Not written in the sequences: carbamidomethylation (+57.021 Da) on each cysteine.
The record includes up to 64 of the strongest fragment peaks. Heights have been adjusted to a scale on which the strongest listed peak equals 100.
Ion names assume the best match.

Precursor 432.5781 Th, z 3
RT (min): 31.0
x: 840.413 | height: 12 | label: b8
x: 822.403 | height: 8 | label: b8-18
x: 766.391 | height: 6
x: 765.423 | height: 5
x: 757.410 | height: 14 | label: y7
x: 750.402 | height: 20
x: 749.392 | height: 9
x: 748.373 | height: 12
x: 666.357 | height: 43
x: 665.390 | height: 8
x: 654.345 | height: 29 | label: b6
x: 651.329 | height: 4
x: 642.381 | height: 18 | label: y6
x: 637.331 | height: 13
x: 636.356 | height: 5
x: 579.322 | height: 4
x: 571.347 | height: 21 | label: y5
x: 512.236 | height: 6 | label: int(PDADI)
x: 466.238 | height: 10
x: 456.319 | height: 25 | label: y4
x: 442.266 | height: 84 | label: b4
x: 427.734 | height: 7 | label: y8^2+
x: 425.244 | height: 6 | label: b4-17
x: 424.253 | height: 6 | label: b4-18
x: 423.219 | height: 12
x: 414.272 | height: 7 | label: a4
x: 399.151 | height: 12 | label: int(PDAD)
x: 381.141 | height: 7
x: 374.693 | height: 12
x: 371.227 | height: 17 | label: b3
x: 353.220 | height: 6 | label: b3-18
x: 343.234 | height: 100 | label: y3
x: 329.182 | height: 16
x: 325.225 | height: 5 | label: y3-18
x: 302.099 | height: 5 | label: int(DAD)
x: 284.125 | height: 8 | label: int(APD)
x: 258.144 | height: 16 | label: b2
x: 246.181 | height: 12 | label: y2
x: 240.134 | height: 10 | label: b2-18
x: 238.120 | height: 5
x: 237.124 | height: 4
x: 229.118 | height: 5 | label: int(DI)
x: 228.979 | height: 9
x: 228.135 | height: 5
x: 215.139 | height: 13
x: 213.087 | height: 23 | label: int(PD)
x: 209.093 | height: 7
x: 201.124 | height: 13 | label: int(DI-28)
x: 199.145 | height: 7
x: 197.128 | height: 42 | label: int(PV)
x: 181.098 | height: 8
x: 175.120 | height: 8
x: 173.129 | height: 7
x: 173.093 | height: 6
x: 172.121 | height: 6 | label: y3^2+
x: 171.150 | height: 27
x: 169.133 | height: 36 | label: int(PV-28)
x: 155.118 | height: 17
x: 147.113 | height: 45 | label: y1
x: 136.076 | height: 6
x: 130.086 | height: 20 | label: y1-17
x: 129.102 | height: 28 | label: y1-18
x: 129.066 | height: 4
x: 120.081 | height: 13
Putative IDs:
1. KEIAPDADIPVK: 0.99
Mods: none; Formula: C58H98N14O19; Precursor mass error: -0.6 ppm; Intensity explained: 66%; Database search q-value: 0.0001; Observed mass: 1294.712 Da

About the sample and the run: The peptides come from proteins digested with trypsin. The instrument was Orbitrap Exploris 480, and the fragmentation method was HCD.